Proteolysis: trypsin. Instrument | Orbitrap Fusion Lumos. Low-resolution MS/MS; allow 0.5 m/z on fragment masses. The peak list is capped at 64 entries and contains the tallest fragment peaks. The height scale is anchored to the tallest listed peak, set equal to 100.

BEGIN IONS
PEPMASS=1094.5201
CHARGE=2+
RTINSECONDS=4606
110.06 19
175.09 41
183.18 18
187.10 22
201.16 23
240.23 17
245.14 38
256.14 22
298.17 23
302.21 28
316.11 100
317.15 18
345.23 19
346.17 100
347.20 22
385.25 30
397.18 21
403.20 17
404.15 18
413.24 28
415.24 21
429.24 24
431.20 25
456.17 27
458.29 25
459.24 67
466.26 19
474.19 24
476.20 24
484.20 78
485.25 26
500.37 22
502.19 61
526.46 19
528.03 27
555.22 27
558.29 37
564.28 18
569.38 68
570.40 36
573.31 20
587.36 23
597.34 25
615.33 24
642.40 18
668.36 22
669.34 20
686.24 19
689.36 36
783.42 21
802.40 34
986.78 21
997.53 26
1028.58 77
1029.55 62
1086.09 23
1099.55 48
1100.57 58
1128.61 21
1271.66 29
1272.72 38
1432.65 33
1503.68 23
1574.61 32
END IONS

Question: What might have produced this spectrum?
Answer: SVDEAIAAC[Carbamidomethyl]GDAPEIMVIGGGR
Confidence in the match: 99%

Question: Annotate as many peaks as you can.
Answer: {"346.17": "y4", "484.20": "b5-H2O", "1028.58": "y10", "459.24": "y5", "1029.55": "y10 isotope", "502.19": "b5", "1099.55": "y11", "175.09": "y1", "558.29": "y6", "689.36": "y7", "802.40": "y8", "1271.66": "y13", "302.21": "b3", "413.24": "b4-H2O", "485.25": "b5-H2O isotope", "431.20": "b4", "597.34": "b6-H2O", "474.19": "a5", "615.33": "b6", "587.36": "a6", "187.10": "b2", "668.36": "b7-H2O", "686.24": "b7", "403.20": "a4"}

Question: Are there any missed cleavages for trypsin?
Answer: Count: 0.